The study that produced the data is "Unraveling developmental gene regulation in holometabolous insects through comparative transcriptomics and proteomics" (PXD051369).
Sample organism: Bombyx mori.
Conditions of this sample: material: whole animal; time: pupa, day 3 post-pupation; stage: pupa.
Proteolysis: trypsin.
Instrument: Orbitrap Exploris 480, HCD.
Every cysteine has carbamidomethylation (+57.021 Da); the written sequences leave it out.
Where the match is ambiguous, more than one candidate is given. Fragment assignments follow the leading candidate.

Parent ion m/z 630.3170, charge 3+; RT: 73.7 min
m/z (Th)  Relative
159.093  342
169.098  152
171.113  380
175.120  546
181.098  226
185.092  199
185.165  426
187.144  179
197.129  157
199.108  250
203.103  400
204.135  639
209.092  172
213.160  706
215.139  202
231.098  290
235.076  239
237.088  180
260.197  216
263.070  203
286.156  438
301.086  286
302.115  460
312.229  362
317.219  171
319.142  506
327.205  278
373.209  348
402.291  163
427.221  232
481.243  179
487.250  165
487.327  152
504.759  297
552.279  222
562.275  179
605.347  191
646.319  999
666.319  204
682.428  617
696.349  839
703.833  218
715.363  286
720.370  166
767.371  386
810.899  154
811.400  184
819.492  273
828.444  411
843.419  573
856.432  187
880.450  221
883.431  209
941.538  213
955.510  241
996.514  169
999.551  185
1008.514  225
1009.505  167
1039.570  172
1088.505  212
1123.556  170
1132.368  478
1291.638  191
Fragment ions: y4 = 481.243, y5 = 552.279, y6 = 666.319, b13-NH3++ = 696.349, y7 = 767.371, y8 = 880.450
ID: EKADSITTYLTNAGYNK
Probability: 90%
Close rivals: none
Modified residues: none
Formula: C82H129N21O30
Monoisotopic mass: 1887.9214 Da
Error: +4.1 ppm
Share of listed intensity explained: 11%
Bonds covered: 5 of 16
Precursor neutral mass: 1887.929 Da
Order not fixed by the main ion series: E1-Y9, G14-K17